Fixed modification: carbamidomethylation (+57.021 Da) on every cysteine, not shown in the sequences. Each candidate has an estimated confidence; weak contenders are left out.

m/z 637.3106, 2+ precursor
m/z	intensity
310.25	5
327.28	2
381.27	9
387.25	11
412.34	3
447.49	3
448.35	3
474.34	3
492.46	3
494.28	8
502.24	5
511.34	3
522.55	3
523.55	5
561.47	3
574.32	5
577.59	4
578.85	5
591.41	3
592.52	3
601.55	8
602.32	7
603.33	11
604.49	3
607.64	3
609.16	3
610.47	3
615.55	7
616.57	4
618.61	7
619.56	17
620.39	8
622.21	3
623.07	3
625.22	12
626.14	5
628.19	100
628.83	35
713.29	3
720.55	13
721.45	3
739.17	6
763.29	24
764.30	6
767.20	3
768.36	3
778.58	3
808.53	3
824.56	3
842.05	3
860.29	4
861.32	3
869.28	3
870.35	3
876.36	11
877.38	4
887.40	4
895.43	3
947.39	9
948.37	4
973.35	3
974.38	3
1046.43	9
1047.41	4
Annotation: 387.25: y3 +PDR, 502.24: y4 +D, 603.33: y5 +T, 763.29: y6 +C, 876.36: y7 +L, 947.39: y8 +A, 1046.43: y9 +V, 327.28: b3 +QVV, 511.34: b5 +AL, 887.40: b8 +CTD, 310.25: b3-NH3, 381.27: b4-NH3, 494.28: b5-NH3, 628.19: parent-H2O^2+, 604.49: y5 isotope, 764.30: y6 isotope, 877.38: y7 isotope, 948.37: y8 isotope, 1047.41: y9 isotope
Likeliest peptide: QVVALCTDPDR
Confidence: confident, 99%
Next best: none
Modifications: only the fixed ones
Theoretical neutral mass: 1272.6132 Da
Error: -5.2 ppm
Share of listed intensity explained: 50%
Bond coverage: 7 of 10
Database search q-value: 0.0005
Residues the ladder does not order: Q1-V2, P9-R11

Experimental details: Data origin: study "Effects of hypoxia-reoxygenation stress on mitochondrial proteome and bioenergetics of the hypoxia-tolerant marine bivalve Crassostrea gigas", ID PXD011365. The sample was sourced from Magallana gigas. Gill mitochondria isolated; total proteins separated by 1D PAGE and in-gel trypsin digested (LTQ Orbitrap Classic), or phosphoproteins enriched with Pro-Q Diamond, short 1D PAGE cleanup, in-gel digestion, StageTips; C18 nanoLC, data-dependent CID MS/MS on LTQ Orbitrap Velos. The sample: material: gill mitochondria; extract: phosphoprotein-enriched mitochondrial proteins. The sample was digested using trypsin. MS2 resolution: low (0.5 m/z tolerance).